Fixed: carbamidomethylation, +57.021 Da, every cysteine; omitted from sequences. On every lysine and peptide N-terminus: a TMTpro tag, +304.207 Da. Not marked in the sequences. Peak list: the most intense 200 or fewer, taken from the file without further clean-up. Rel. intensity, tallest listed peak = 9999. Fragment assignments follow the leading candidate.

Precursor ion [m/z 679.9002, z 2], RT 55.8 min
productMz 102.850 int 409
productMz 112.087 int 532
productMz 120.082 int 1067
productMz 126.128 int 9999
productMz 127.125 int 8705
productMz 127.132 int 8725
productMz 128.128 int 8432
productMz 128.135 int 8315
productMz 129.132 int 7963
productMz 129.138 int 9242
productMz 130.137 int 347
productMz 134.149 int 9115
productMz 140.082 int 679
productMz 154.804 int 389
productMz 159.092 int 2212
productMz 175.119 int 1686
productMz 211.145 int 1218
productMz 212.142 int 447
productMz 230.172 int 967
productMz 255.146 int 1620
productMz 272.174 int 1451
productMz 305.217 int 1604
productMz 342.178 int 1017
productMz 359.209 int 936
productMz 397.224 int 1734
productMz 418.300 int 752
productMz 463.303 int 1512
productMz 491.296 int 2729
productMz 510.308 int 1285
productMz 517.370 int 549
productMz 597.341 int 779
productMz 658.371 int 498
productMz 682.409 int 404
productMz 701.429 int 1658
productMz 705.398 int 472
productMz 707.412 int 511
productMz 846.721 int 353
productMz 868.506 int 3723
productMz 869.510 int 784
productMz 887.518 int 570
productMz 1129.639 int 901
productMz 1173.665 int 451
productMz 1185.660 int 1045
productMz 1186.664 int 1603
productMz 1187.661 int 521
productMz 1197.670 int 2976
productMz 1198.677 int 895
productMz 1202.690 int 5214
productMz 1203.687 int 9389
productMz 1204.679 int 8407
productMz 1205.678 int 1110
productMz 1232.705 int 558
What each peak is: 175.119: y1 +R, 272.174: y2 +P, 359.209: y3 +S, 658.371: y5 +WL, 868.506: y7 +PL, 491.296: b1 +W, 701.429: b3 +PL, 887.518: b4 +W, 255.146: y2-NH3, 342.178: y3-NH3, 463.303: a1, 397.224: int(PLW), 510.308: int(PLWL), 597.341: int(PLWLS), 112.087: imm. R-NH3, 159.092: imm. W, 305.217: cleaved tag, 126.128: tag reporter, 127.125: tag reporter, 127.132: tag reporter, 128.128: tag reporter, 128.135: tag reporter, 129.132: tag reporter, 129.138: tag reporter, 130.137: tag reporter, 134.149: tag reporter, 869.510: y7 isotope
Match: WPLWLSPR
Match confidence: secure
Close rivals: -
Mods: only the fixed ones
Molecular formula: C61[13C]7H100N14[15N]2O13
Monoisotopic mass: 1357.7831 Da
Error: +2.0 ppm
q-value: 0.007
Protein: Threonine--tRNA ligase 2, cytoplasmic (Tars3, Q8BLY2)
Species: Mus musculus
Measured neutral mass: 1357.786 Da
Order not shown by the fragments: P2-L3

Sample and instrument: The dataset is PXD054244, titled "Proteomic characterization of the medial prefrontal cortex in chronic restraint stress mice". The analysed material came from Mus musculus. Experimental condition: material: medial prefrontal cortex. Cleaved with trypsin. Instrument | Orbitrap Fusion Lumos.